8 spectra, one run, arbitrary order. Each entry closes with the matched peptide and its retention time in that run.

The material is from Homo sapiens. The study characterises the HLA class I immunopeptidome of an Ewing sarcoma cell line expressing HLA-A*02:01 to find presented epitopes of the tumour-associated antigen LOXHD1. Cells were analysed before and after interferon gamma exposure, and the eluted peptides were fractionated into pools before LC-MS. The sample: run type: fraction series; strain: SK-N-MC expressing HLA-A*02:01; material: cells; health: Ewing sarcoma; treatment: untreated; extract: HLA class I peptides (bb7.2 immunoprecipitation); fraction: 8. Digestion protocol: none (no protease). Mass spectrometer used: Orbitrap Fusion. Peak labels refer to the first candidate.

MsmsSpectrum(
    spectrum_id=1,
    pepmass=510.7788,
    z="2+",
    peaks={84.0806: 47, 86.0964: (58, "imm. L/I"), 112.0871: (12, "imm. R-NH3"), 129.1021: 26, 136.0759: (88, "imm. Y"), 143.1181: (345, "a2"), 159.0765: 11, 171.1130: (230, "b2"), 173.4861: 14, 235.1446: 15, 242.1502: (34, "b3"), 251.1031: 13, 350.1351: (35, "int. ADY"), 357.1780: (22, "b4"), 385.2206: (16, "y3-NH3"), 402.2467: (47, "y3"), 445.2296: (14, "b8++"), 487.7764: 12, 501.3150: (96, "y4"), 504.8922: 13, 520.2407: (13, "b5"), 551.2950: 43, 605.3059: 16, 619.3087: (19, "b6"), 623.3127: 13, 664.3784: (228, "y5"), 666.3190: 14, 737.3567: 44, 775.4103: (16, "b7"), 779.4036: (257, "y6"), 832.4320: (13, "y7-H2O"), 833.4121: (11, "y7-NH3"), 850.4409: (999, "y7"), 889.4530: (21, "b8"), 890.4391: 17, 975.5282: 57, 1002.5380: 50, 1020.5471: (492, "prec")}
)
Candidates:
1. AVADYVRNI: 0.99
Recorded at 58.9 min

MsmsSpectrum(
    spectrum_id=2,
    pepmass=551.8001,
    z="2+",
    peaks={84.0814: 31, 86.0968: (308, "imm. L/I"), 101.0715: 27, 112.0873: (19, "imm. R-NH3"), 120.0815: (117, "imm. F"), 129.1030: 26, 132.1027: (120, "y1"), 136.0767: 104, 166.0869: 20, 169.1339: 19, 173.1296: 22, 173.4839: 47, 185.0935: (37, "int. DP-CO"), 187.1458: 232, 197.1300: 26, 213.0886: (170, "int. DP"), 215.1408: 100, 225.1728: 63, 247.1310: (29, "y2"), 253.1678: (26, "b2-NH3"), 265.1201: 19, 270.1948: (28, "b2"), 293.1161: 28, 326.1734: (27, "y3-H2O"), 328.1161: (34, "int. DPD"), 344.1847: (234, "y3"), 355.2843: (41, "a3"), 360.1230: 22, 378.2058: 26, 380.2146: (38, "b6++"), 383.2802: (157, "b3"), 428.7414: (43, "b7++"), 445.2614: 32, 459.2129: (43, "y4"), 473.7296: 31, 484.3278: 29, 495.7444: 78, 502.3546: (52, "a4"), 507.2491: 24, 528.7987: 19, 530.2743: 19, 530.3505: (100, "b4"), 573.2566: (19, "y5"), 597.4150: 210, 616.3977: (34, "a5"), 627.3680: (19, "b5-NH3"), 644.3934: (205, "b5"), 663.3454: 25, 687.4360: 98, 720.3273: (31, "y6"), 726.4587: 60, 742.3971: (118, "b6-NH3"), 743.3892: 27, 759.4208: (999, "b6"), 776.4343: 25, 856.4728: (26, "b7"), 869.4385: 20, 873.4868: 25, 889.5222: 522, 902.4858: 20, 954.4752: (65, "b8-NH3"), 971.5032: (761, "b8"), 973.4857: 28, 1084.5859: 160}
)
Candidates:
1. RLLFNDPDL: 0.99
Recorded at 76.3 min

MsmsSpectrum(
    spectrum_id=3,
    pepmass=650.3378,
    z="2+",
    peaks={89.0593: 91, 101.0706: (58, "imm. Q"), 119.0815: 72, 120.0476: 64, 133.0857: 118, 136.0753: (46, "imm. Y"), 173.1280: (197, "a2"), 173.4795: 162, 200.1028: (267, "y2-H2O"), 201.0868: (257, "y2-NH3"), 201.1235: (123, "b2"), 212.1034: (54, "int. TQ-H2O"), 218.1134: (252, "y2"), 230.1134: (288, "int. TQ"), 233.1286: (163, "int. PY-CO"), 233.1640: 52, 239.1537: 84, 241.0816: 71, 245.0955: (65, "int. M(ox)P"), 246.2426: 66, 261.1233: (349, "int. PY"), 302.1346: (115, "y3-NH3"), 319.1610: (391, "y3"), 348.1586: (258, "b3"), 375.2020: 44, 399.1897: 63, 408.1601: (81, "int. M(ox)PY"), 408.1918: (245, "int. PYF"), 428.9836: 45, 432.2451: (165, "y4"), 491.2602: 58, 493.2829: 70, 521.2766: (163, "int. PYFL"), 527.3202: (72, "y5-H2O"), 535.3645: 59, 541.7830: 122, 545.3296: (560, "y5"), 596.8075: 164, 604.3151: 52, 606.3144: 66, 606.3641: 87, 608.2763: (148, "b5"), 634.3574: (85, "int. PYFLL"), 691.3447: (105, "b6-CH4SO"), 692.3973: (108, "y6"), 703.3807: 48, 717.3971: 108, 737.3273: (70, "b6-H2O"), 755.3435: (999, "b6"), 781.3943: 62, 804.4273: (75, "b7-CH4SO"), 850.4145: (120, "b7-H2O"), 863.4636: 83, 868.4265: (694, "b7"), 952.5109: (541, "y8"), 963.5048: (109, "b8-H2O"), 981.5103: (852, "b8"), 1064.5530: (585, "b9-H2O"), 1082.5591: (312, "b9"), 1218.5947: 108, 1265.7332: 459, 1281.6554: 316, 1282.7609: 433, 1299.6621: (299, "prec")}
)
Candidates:
1. SLM(ox)PYFLLTQA: 0.99
Recorded at 103.3 min

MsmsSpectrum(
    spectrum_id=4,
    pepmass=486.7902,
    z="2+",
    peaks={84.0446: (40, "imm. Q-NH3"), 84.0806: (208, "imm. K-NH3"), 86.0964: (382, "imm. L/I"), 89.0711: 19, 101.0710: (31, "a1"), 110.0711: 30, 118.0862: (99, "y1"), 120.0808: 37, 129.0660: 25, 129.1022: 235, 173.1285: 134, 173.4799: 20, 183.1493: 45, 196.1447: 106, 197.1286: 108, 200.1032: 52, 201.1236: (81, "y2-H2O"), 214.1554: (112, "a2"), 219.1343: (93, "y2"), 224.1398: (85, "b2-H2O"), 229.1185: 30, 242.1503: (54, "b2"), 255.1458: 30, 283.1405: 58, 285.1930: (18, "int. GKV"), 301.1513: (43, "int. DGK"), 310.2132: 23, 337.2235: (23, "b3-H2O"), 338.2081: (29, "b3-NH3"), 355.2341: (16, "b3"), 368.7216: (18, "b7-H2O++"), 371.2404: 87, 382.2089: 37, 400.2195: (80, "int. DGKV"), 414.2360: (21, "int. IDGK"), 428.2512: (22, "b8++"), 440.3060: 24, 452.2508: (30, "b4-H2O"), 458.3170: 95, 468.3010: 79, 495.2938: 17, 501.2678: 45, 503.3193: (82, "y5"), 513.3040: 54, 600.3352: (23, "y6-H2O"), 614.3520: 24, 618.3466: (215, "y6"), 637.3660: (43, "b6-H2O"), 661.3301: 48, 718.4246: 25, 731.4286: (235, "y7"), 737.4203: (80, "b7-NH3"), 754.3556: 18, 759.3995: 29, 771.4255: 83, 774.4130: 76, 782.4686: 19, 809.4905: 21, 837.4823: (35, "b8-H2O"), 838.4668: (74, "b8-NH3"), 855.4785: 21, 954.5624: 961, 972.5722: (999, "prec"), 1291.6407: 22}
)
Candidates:
1. QLIDGKVTV: 0.99
Recorded at 52.5 min

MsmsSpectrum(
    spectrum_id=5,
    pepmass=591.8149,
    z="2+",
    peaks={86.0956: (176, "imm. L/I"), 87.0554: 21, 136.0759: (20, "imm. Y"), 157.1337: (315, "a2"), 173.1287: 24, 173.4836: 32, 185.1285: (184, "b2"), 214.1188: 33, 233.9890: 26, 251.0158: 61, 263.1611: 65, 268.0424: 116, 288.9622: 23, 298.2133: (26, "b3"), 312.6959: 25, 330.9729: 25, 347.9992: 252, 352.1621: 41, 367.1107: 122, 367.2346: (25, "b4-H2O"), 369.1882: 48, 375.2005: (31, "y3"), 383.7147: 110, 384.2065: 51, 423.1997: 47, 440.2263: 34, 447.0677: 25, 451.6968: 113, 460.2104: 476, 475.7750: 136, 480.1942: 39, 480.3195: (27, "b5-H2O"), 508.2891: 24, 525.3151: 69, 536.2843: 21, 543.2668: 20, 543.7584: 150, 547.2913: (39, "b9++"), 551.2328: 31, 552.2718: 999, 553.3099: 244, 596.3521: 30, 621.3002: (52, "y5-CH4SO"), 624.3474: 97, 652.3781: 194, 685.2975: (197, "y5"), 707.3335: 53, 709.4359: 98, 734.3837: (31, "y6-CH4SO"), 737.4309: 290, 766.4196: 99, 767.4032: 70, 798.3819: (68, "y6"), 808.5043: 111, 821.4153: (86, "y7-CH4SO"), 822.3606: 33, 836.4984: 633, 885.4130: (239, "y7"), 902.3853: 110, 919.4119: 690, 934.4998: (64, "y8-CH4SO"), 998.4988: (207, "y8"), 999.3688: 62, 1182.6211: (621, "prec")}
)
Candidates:
1. ALLSIYM(ox)ERA: 0.99
Recorded at 63.0 min

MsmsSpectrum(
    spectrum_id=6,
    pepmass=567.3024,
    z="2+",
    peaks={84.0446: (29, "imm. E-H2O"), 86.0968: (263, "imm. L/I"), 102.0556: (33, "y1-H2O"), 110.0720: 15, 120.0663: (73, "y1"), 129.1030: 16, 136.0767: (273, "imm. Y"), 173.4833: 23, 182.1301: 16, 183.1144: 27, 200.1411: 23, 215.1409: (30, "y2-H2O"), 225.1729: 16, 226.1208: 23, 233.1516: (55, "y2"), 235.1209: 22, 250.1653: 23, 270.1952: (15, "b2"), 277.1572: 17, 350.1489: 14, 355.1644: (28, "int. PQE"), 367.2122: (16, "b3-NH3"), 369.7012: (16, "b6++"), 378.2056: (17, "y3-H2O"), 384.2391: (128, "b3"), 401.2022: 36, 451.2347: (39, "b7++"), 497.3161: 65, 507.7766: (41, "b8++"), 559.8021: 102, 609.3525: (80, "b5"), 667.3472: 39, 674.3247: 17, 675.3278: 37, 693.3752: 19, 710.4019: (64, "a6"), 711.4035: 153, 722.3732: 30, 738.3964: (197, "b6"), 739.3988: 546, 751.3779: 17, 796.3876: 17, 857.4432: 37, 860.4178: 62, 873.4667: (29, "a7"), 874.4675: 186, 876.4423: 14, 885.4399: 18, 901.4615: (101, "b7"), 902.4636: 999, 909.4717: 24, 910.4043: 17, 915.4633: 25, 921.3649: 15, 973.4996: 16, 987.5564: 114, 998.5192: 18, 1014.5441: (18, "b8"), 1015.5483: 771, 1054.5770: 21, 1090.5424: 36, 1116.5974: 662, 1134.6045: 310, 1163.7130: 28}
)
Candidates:
1. RLNPQEYLT: 0.99
Recorded at 54.7 min

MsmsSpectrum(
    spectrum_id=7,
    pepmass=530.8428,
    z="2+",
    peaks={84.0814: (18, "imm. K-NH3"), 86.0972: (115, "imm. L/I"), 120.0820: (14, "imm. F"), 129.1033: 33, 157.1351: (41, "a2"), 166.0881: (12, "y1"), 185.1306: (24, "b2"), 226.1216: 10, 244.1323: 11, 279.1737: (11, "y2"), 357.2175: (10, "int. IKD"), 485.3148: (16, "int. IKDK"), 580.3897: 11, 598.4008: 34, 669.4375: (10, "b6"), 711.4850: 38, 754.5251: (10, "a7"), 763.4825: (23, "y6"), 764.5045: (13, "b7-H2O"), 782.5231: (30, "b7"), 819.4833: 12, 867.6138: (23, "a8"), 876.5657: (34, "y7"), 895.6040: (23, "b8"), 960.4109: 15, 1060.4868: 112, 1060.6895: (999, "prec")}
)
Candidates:
1. ALIKDKILF: 0.99
Recorded at 66.0 min

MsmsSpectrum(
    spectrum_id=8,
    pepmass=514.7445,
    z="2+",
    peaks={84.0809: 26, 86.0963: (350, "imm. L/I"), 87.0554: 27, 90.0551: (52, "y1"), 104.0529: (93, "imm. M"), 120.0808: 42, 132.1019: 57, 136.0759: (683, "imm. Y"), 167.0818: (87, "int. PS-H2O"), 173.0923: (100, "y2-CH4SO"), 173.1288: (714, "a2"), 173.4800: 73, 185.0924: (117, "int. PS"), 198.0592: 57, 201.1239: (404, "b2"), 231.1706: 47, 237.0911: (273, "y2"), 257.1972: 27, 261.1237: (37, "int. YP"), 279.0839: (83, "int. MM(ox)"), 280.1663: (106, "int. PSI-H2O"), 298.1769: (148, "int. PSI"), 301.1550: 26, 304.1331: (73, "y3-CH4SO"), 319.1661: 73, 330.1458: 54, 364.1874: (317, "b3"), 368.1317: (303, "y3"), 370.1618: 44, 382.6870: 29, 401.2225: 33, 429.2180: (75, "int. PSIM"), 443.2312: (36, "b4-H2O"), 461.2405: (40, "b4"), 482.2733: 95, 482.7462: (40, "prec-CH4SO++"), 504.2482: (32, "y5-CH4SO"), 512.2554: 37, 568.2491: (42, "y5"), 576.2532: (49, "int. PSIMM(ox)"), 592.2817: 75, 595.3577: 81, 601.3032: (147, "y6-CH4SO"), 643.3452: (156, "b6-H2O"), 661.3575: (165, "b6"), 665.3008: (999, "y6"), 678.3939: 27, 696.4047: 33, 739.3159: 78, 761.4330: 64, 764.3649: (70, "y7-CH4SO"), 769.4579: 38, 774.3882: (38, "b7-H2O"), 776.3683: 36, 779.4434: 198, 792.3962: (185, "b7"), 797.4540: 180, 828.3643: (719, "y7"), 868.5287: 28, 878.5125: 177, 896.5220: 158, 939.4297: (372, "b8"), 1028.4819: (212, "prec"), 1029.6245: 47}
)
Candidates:
1. SLYPSIMM(ox)A: 0.99
Recorded at 81.6 min